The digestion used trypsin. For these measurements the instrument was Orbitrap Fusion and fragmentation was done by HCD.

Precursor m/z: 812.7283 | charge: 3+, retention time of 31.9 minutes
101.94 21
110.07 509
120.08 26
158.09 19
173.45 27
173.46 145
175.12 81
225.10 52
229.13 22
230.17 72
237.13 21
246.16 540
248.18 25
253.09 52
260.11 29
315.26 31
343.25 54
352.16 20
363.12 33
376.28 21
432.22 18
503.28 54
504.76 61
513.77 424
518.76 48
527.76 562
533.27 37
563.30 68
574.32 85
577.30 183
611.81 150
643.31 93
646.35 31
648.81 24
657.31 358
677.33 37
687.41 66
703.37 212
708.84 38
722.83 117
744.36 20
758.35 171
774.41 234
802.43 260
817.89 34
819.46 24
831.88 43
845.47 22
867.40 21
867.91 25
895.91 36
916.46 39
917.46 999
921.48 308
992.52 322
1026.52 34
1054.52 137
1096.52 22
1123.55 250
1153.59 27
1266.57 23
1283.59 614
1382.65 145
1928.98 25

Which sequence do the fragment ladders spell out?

For the precursor at m/z 812.7283 in charge state 3+, the neutral mass is 2435.163 Da.

y ladder (C-terminus first), start = water + proton (19.018):
y1 175.12: +156.10 = R
y2 246.16: +71.04 = A
y(n) 432.22: +186.06 = a gap, perhaps W, or A + D, or E + G
y(n) 533.27: +101.05 = T
y(n) 646.35: +113.08 = L/I
y(n) 703.37: +57.02 = G
y(n) 774.41: +71.04 = A
y(n) 921.48: +147.07 = F
y(n) 992.52: +71.04 = A
y(n) 1123.55: +131.03 = M
y(n) 1283.59: +160.04 = C(+57.02)
y(n) 1382.65: +99.06 = V
Remainder from the last y ion to MH+: 1053.52 = unidentified residues

b ions read from the N-terminal end; the starting point is a proton (1.007):
b1 343.25: +342.24 = L/I with the terminal +229.16
b2 503.28: +160.03 = C(+57.02)
b3 574.32: +71.04 = A
b4 687.41: +113.09 = L/I
b5 802.43: +115.02 = D
b6 917.46: +115.03 = D
b7 1054.52: +137.06 = H
b8 1153.59: +99.07 = V

Partial sequence: (tmt)-LC(cam)ALDDHVC(cam)MAFAGLT(186.06 Da)AR. L = Leu or Ile.

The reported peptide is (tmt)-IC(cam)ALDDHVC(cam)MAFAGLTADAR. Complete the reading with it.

AD accounts for the 186.06 gap (calc. 186.064).
The peptide's calculated mass is 2435.160 Da.

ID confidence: very high, 99%
Ion assignments: {"175.12": "y1+ +R", "246.16": "y2+ +A", "432.22": "y4+ +AD", "533.27": "y5+ +T", "646.35": "y6+ +L", "703.37": "y7+ +G", "774.41": "y8+ +A", "921.48": "y9+ +F", "992.52": "y10+ +A", "1123.55": "y11+ +M", "1283.59": "y12+ +C(cam)", "1382.65": "y13+ +V", "343.25": "b1+ +(tmt)-I", "503.28": "b2+ +C(cam)", "574.32": "b3+ +A", "687.41": "b4+ +L", "802.43": "b5+ +D", "917.46": "b6+ +D", "1054.52": "b7+ +H", "527.76": "b7++", "1153.59": "b8+ +V", "577.30": "b8++", "657.31": "b9++ +C(cam)", "722.83": "b10++ +M", "758.35": "b11++ +A", "831.88": "b12++ +F", "867.40": "b13++ +A", "895.91": "b14++ +G", "158.09": "y1-NH3+", "229.13": "y2-NH3+", "1266.57": "y12-NH3+", "518.76": "b7-H2O++", "315.26": "a1+", "1026.52": "a7+", "225.10": "internal-DH-CO", "237.13": "internal-HV", "253.09": "internal-DH", "260.11": "internal-VC(cam)", "352.16": "internal-DHV", "363.12": "internal-C(cam)MA", "110.07": "immonium H", "120.08": "immonium F", "230.17": "cleaved tag", "867.91": "b13++ iso1"}